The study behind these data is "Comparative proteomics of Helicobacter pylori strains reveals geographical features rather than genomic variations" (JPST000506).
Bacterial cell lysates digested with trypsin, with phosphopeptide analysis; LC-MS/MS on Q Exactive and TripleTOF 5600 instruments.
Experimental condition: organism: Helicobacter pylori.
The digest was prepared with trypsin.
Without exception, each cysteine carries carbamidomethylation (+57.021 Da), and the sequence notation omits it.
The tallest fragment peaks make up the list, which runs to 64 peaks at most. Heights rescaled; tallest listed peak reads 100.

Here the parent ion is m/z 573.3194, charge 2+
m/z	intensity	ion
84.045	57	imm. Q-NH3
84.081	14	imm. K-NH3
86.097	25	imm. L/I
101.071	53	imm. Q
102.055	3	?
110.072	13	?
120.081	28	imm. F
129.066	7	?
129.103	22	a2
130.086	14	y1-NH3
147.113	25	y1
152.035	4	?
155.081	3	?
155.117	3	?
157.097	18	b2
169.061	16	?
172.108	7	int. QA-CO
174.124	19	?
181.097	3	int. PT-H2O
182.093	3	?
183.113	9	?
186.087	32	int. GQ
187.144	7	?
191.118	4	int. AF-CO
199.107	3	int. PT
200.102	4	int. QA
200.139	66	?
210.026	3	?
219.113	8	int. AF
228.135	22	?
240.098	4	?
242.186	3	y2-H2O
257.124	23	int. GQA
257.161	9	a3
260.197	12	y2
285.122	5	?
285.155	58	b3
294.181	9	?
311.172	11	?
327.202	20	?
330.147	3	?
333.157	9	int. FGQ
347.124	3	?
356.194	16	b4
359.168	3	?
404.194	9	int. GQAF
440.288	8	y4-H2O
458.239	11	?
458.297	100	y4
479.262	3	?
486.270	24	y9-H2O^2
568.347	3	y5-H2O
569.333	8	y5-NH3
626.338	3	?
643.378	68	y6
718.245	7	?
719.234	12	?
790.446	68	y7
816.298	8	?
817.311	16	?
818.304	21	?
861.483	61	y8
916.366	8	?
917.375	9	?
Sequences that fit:
- VGQAFGQPTIK	0.99
PTMs: none
Molecular formula: C52H84N14O15
Monoisotopic mass: 1144.6241 Da
Backbone bonds with an ion: 7 of 10
Precursor neutral mass: 1144.624 Da